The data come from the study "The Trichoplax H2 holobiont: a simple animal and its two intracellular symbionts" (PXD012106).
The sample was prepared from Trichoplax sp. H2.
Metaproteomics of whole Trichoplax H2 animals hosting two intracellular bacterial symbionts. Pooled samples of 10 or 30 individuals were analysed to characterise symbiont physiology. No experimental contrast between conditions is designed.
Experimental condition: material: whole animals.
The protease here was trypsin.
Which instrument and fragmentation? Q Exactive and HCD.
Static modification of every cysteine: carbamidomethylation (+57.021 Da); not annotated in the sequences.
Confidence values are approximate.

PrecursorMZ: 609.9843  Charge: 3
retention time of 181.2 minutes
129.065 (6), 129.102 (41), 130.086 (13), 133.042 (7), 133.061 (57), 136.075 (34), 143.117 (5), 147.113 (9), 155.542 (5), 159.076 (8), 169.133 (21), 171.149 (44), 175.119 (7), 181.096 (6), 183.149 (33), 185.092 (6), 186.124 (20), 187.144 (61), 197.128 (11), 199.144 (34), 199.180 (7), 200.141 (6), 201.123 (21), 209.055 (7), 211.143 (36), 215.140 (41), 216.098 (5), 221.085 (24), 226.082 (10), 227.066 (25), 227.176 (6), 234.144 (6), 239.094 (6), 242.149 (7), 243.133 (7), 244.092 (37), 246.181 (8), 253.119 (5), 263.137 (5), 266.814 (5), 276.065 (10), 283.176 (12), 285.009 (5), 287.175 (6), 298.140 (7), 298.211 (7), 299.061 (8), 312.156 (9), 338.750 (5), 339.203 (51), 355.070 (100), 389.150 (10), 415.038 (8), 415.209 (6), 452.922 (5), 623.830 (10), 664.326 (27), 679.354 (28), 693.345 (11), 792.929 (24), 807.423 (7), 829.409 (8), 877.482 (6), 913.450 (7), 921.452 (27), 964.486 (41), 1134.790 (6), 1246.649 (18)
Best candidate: DQPLQPGKPSWANYVK 90%
Modified residues: none
Formula: C84H126N22O24
Calculated monoisotopic mass: 1826.9315 Da
Precursor mass error: -0.3 ppm
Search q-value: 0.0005
Observed mass: 1826.931 Da
Peak identities: 129.10 y1-H2O; 130.09 y1-NH3; 136.08 imm. Y; 147.11 y1; 216.10 a2; 226.08 b2-H2O; 227.07 b2-NH3; 244.09 b2; 246.18 y2; 283.18 int. PGK; 339.20 int. QPL; 623.83 y11 2+; 792.93 y14 2+; 964.49 y8; 1246.65 y11